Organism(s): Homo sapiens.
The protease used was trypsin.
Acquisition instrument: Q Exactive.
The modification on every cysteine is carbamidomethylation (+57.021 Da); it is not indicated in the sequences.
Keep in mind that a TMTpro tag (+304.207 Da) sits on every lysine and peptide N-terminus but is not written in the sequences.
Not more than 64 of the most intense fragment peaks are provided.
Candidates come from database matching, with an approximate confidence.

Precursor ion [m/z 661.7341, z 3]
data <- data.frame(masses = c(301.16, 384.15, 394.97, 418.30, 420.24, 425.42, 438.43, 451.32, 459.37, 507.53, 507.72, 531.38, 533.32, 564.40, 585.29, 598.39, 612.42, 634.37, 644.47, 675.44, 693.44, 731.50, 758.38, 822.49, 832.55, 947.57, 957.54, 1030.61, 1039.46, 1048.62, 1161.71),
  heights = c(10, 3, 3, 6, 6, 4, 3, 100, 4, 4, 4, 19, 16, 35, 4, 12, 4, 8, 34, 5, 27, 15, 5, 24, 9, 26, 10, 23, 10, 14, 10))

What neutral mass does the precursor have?
1982.180 Da, found by subtracting 1.00728 from the m/z and multiplying the difference by 3.

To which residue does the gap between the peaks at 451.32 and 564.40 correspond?
Observed difference: 113.08. Matching residue: leucine or isoleucine (L/I). Residue mass: 113.08.

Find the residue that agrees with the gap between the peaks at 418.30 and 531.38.
Gap of 113.08 observed, consistent with residue mass 113.08 for leucine or isoleucine (L/I).

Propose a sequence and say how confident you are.
LILSTDTLEELK
Est. probability: 99%
Other possibilities: none found

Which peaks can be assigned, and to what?
418.30 -> b1 | 451.32 -> y1 | 531.38 -> b2 | 564.40 -> y2 | 644.47 -> b3 | 675.44 -> y3-H2O | 693.44 -> y3 | 731.50 -> b4 | 822.49 -> y4 | 832.55 -> b5 | 947.57 -> b6 | 1030.61 -> b7-H2O | 1048.62 -> b7 | 1161.71 -> b8